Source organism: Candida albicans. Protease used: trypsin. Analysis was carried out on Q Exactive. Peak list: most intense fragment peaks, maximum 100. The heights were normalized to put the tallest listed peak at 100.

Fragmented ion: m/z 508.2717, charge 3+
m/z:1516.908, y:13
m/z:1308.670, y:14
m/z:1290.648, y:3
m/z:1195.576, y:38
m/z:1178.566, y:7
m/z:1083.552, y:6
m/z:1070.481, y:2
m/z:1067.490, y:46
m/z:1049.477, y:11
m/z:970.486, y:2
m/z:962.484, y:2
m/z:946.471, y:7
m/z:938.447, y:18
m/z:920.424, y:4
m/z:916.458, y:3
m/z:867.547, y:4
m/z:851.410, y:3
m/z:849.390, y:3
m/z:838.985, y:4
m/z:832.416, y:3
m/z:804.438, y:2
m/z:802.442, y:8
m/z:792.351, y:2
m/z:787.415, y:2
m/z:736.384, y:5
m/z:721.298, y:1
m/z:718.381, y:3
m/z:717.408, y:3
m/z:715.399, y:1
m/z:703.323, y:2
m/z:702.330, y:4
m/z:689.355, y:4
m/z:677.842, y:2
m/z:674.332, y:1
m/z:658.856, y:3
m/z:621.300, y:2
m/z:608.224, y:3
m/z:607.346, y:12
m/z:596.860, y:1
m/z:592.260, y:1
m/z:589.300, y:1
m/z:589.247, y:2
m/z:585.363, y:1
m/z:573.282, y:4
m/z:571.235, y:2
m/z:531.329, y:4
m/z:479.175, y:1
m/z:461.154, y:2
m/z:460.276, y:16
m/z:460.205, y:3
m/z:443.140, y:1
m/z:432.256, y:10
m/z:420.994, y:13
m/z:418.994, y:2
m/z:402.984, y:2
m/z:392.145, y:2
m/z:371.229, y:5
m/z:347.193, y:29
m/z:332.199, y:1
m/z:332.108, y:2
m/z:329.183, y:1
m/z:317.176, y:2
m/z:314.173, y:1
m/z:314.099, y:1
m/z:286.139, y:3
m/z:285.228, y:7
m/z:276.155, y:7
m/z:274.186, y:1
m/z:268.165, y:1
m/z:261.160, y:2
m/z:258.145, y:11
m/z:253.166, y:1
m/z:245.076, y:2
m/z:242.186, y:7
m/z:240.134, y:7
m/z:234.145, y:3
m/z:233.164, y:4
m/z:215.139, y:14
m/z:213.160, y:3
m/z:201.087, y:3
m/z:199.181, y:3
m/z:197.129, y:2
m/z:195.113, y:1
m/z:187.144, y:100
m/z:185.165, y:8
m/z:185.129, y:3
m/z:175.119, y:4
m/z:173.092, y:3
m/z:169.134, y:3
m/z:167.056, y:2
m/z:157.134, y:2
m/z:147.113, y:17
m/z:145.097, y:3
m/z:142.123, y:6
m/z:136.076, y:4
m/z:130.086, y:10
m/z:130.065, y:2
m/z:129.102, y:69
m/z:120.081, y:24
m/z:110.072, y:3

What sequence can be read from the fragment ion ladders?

Precursor record: m/z 508.2717 | charge 3+ | neutral mass 1521.793 Da.

Take water plus a proton (19.018) as the start and read the y series from the C-terminus:
y1 147.113: +128.095 = K
y2 276.155: +129.042 = E
y3 347.193: +71.038 = A
y4 460.276: +113.083 = L/I
y5 607.346: +147.070 = F
y6 736.384: +129.038 = E
y7 851.410: +115.026 = D
y8 938.447: +87.037 = S
y9 1067.490: +129.043 = E
y10 1195.576: +128.086 = K
y11 1308.670: +113.094 = L/I
Remainder from the last y ion to MH+: 214.13 = a gap that could be L/I + T

b series (read from the N-terminus; start 1.007, a proton):
b2 215.139: +214.132 = a gap that could be L/I + T
b ion 585.363: +370.224 = an unresolved gap
b ion 787.415: +202.052 = a gap that could be D + S
b ion 916.458: +129.043 = E

So far the sequence reads {214.132}LKESDEFLAEK, with masses in place of the unread parts. I and L are not distinguished.

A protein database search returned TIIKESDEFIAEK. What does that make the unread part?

The gap of 214.132 is TI, calculated 214.132.
The peptide's calculated mass is 1521.793 Da.

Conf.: confident, 99%
Matched peaks:
m/z 120.081: F immonium
m/z 129.102: y1-H2O
m/z 130.086: y1-NH3
m/z 147.113: y1
m/z 157.134: internal-IA-CO
m/z 173.092: internal-AE-CO
m/z 185.129: internal-IA
m/z 187.144: a2
m/z 197.129: b2-H2O
m/z 201.087: internal-AE
m/z 215.139: b2
m/z 233.164: internal-FI-CO
m/z 242.186: internal-IK
m/z 245.076: internal-DE
m/z 258.145: y2-H2O
m/z 261.160: internal-FI
m/z 276.155: y2
m/z 314.099: internal-ESD-H2O
m/z 314.173: internal-IAE
m/z 329.183: y3-H2O
m/z 332.108: internal-ESD
m/z 332.199: internal-FIA
m/z 347.193: y3
m/z 371.229: internal-IKE
m/z 392.145: internal-DEF
m/z 460.205: internal-KESD
m/z 460.276: y4
m/z 461.154: internal-ESDE
m/z 479.175: internal-SDEF
m/z 585.363: b5
m/z 607.346: y5
m/z 718.381: y6-H2O
m/z 736.384: y6
m/z 787.415: b7
m/z 851.410: y7
m/z 916.458: b8
m/z 920.424: y8-H2O
m/z 938.447: y8
m/z 1049.477: y9-H2O
m/z 1067.490: y9
m/z 1178.566: y10-NH3
m/z 1195.576: y10
m/z 1290.648: y11-H2O
m/z 1308.670: y11